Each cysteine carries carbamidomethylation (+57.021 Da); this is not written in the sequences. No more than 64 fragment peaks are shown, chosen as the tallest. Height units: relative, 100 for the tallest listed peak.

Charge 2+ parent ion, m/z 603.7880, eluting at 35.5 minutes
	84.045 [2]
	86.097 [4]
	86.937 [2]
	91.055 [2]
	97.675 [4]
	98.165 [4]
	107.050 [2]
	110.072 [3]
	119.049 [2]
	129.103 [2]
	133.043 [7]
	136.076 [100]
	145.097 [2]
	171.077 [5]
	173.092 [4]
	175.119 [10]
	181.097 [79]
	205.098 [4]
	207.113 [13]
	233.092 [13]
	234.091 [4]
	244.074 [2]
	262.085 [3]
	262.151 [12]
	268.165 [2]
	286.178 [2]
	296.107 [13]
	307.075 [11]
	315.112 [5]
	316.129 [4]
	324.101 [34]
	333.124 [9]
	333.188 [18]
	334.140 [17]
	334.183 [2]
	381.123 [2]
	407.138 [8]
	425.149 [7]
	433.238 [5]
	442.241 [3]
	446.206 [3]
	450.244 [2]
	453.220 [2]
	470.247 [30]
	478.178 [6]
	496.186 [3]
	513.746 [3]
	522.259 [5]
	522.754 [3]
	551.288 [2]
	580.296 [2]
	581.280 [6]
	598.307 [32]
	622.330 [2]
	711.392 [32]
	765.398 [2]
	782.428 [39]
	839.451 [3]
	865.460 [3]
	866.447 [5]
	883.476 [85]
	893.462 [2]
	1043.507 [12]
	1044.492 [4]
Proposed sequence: YCTALQHASR
Confidence: 99%
Formula: C50H79N17O16S; Monoisotopic mass: 1205.5611 Da; Error: +0.3 ppm; Cleavages seen: 9 of 9; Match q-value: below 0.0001; Protein match: Uncharacterized protein (LtaPh_3549900, A0A640KU21); Organism: Leishmania tarentolae; Neutral mass: 1205.561 Da; Order not shown by the fragments: none
What each peak is:
- imm. Q-NH3, 84.045
- imm. L/I, 86.097
- imm. H, 110.072
- imm. C(cam), 133.043
- imm. Y, 136.076
- internal TA-CO, 145.097
- internal TA, 173.092
- y1+, 175.119
- internal CT-CO, 234.091
- internal CT-H2O, 244.074
- internal CT, 262.085
- y2+, 262.151
- internal TAL-H2O, 268.165
- internal TAL, 286.178
- a2+, 296.107
- internal CTA-H2O, 315.112
- b2+, 324.101
- internal CTA, 333.124
- y3+, 333.188
- b3-H2O+, 407.138
- b3+, 425.149
- y8-H2O++, 433.238
- y8++, 442.241
- internal CTAL, 446.206
- internal ALQH, 450.244
- y4-NH3+, 453.220
- y4+, 470.247
- b4-H2O+, 478.178
- b4+, 496.186
- y9-NH3++, 513.746
- y9++, 522.259
- y5-H2O+, 580.296
- y5-NH3+, 581.280
- y5+, 598.307
- y6+, 711.392
- y7-NH3+, 765.398
- y7+, 782.428
- y8-H2O+, 865.460
- y8-NH3+, 866.447
- y8+, 883.476
- y9+, 1043.507

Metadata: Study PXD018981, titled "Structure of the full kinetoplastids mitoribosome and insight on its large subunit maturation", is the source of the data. The study's record names Leishmania tarentolae and Trypanosoma cruzi cruzi. Digestion was done with trypsin. Fragment spectra were generated by HCD and measured on Q Exactive.